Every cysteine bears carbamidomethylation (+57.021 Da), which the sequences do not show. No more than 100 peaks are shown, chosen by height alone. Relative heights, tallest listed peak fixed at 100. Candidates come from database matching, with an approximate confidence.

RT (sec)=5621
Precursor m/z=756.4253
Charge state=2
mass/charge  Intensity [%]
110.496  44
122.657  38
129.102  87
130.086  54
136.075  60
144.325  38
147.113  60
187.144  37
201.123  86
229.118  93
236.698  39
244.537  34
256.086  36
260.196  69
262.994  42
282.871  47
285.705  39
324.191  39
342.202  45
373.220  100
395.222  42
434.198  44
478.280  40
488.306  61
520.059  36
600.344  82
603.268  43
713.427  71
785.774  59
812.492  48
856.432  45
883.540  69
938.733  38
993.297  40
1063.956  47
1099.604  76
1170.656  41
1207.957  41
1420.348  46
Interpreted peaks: y3 +PTR 373.22, y5 +NI 600.34, y6 +L 713.43, y7 +V 812.49, y8 +A 883.54, y10 +SE 1099.60, y11 +A 1170.66, b2 +EV 229.12, b3 +L 342.20, b3-H2O 324.19, b4-H2O 395.22, a2 201.12
Candidate sequences: {"EVLASEAVLNIPTR": 0.99}
Chemical formula: C66H114N18O22
Monoisotopic mass: 1510.8355 Da
Precursor error: +0.4 ppm
Share of listed intensity explained: 38%
Cleavages seen: 8 of 13
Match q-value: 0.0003
Source protein: CWF19-like protein 1 (CWF19L1, A0A671YAG3)
Residues: 512-525
Order not fixed by the main ion series: E1-V2, S5-E6, N10-I11, P12-R14

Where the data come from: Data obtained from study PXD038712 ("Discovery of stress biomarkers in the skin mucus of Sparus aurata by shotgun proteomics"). This sample is of Sparus aurata origin. Experimental condition: material: skin mucus; treatment: hypoxia. The protease used was trypsin. Acquired on Q Exactive.